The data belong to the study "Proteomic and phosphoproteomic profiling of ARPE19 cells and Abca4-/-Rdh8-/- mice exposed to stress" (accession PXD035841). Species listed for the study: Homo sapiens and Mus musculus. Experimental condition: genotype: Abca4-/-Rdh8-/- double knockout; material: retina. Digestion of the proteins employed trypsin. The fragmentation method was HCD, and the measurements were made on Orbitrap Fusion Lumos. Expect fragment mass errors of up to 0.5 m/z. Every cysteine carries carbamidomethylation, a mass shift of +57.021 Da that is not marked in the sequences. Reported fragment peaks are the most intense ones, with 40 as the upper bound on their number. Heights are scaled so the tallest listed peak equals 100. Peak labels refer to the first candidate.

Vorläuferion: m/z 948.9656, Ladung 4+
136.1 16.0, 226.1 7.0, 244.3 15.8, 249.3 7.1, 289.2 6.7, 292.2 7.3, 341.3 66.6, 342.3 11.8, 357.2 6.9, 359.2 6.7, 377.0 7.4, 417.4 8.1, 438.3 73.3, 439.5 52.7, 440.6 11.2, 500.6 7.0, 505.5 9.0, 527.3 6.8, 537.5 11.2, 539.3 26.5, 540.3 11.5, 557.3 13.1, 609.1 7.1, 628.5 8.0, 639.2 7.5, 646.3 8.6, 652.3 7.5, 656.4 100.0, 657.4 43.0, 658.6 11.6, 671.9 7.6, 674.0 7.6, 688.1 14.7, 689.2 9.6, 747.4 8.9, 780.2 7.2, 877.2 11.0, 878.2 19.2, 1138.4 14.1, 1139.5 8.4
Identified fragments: y2 +PK = 244.3 | y3 +P = 341.3 | y5 +PT = 539.3 | y6 +L = 652.3 | y9^2+ +MPQ(deam) = 505.5 | y10 +E = 1138.4 | b5 = 557.3 | b6 +V = 656.4 | y2-H2O = 226.1 | b6-NH3 = 639.2 | immonium Y = 136.1 | y5 isotope = 540.3 | b6 isotope = 657.4 | y10 isotope = 1139.5
Sequence: KAEEVVPPAMYQFSQYVCQQTGLEMPQ(deam)LPTPPK
Probability correct: 70%
Close rivals: KAEEVVPPAMYQFSQYVCQQTGLEMPQLPTPPK picked at isotope +1 (prob. 5%); none of these (prob. 25%)
A deamidated peptide is hard to tell from a heavier isotope of the unmodified one.